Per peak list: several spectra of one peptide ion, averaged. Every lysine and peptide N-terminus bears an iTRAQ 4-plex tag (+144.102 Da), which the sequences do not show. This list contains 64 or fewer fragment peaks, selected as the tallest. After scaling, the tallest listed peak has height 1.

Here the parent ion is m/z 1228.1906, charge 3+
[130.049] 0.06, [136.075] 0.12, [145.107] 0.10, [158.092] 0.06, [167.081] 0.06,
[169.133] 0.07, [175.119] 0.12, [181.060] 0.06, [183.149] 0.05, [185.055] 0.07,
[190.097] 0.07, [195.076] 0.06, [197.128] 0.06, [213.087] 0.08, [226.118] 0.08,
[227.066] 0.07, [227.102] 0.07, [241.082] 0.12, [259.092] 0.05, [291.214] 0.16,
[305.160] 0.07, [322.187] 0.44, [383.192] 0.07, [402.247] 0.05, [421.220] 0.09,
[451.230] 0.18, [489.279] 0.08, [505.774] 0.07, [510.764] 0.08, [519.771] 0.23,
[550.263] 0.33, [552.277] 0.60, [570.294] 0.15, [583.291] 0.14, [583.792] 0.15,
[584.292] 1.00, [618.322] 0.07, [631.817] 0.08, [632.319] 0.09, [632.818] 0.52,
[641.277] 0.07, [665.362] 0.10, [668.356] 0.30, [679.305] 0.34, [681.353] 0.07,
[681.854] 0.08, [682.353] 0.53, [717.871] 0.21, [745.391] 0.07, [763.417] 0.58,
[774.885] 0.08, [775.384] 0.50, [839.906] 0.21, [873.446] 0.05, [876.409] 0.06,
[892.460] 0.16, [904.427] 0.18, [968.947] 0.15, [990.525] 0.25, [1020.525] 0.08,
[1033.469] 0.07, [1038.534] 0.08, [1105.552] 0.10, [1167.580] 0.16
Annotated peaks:
- y1 +R, 175.119
- y2 +F, 322.187
- y3 +E, 451.230
- y3++, 226.118
- y4 +T, 552.277
- y5 +I, 665.362
- y8 +VEP, 990.525
- y9 +D, 1105.552
- b2 +FE, 421.220
- b3 +E, 550.263
- b4 +E, 679.305
- b6 +SK, 1038.534
- b6++, 519.771
- b7 +E, 1167.580
- b7++, 584.292
- b8++ +P, 632.818
- b9++ +V, 682.353
- b10++ +A, 717.871
- b11++ +D, 775.384
- b12++ +E, 839.906
- b13++ +E, 904.427
- b14++ +E, 968.947
- b15++ +E, 1033.469
- y1-NH3, 158.092
- y2-NH3, 305.160
- y6-NH3, 745.391
- y7-H2O, 873.446
- b6-H2O, 1020.525
- b6-H2O++, 510.764
- internal PV-CO, 169.133
- internal PV, 197.128
- internal EP, 227.102
- internal EE-H2O, 241.082
- internal EE, 259.092
- internal PVAD, 383.192
- internal KE, 402.247
- internal ESK, 489.279
- internal EESK, 618.322
- internal PVADEE, 641.277
- tag ion, 145.107
Proposed peptide: FEEESKEPVADEEEEDS[Phospho]DDDVEPITEFR
Posterior probability: 99%
Mods: phosphorylation on S17
Chemical formula: C147[13C]6H229N34[15N]2O67P
Monoisotopic mass: 3681.5498 Da
Share of listed intensity explained: 73%
Bond coverage: 20 of 27

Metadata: Taxon: Plasmodium falciparum. Fragmentation = HCD.